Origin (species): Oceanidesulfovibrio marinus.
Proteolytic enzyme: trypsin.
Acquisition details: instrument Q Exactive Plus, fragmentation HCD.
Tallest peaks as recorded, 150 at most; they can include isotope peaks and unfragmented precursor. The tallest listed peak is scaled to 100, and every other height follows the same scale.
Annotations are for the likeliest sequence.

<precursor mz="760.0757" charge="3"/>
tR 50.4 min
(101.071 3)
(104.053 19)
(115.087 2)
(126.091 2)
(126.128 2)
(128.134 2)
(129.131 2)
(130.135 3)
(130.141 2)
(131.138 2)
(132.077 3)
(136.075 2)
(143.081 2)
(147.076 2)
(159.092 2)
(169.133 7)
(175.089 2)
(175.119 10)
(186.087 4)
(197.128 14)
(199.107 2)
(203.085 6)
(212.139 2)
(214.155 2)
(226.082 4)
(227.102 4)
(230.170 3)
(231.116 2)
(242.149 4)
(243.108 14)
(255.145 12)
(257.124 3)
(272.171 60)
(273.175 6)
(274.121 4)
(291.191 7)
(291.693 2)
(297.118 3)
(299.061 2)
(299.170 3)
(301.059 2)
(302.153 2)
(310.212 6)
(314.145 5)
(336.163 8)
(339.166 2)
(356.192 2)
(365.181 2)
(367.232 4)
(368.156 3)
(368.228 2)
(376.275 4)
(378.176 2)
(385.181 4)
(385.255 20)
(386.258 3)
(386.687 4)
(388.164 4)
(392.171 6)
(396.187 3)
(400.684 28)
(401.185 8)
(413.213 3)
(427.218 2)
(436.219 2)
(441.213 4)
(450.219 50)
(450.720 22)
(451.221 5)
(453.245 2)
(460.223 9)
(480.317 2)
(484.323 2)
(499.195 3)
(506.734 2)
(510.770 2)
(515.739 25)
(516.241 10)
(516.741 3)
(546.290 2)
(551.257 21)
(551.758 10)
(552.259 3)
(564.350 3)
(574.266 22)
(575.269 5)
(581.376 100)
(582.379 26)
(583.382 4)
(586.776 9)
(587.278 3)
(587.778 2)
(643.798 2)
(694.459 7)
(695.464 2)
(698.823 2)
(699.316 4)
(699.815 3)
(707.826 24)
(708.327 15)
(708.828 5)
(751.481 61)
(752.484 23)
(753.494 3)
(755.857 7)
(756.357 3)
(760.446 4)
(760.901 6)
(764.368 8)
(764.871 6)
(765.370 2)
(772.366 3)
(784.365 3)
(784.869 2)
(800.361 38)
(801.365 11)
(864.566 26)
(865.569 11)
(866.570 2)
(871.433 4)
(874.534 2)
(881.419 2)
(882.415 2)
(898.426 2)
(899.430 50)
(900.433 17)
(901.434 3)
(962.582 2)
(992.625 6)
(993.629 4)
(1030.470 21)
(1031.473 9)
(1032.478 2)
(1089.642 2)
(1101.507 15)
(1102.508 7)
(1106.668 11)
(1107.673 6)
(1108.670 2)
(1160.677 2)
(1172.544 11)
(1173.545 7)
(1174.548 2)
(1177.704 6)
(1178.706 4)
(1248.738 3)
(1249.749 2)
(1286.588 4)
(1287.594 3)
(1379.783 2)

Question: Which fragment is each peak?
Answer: y5 = 581.376, y7 = 751.481, y2 = 272.171, b6 = 899.430, b5 = 800.361, y5 M+1 = 582.379, y8 = 864.566, y7 M+1 = 752.484, b3 = 574.266, b7 = 1030.470, y3 = 385.255, imm. M = 104.053, b6 M+1 = 900.433, b8 = 1101.507, int PV = 197.128, int NQ = 243.108, y2-NH3 = 255.145, b9 = 1172.544, b5 M+1 = 801.365, y8 M+1 = 865.569, y10 = 1106.668, y1 = 175.119, b7 M+1 = 1031.473, b2 = 460.223, y5++ = 291.191, y6 = 694.459, b9 M+1 = 1173.545, b8 M+1 = 1102.508, int PV-CO = 169.133, int IPV = 310.212, y11 = 1177.704, y2 M+1 = 273.175, int MA = 203.085, y10 M+1 = 1107.673, y9 = 992.625, int ANQ = 314.145, b3 M+1 = 575.269, int AN = 186.087, a6 = 871.433, b10 = 1286.588, int MAA = 274.121, int QL = 242.149, int PE = 227.102, y9 M+1 = 993.629, int MAAN = 388.164, y11 M+1 = 1178.706, y5 M+2 = 583.382, int AANQ = 385.181, int GIPV = 367.232, int QLG = 299.170, int AAN = 257.124, imm. Q = 101.071, y12 = 1248.738, whole tag = 230.170, b6 M+2 = 901.434, y7 M+2 = 753.494, a5 = 772.366, y3 M+1 = 386.258, reporter ion = 130.135, int NQLG = 413.213, b10 M+1 = 1287.594, y5-NH3 = 564.350, reporter ion = 128.134, y3-NH3 = 368.228, int AA = 143.081, y6 M+1 = 695.464, reporter ion = 129.131, y8 M+2 = 866.570, y10-NH3 = 1089.642, y4 = 484.323, reporter ion = 131.138, int NQL = 356.192, int VMA = 302.153, y10 M+2 = 1108.670, b9 M+2 = 1174.548, y11-NH3 = 1160.677, reporter ion = 126.128, reporter ion = 130.141, b6-H2O = 881.419, int AA-CO = 115.087, y12 M+1 = 1249.749, int PE-CO = 199.107, b6-H2O M+1 = 882.415, int VM = 231.116, b7 M+2 = 1032.478, y5++ M+1 = 291.693, int MA-CO = 175.089, int QL-CO = 214.155, y13 = 1379.783

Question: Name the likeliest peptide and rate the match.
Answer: [TMT6plex]-DDNPEVMAANQLGIPVIPR - 0.99

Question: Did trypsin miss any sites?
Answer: Zero.

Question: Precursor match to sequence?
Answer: +2.7 ppm, based on a calculated m/z of 760.0736.

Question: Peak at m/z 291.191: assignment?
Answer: What appears at m/z 291.191 is y5++, namely the last 5 residues (PVIPR), charge 2+.

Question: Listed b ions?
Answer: b2, b3, b5, b6, b7, b8, b9 and b10.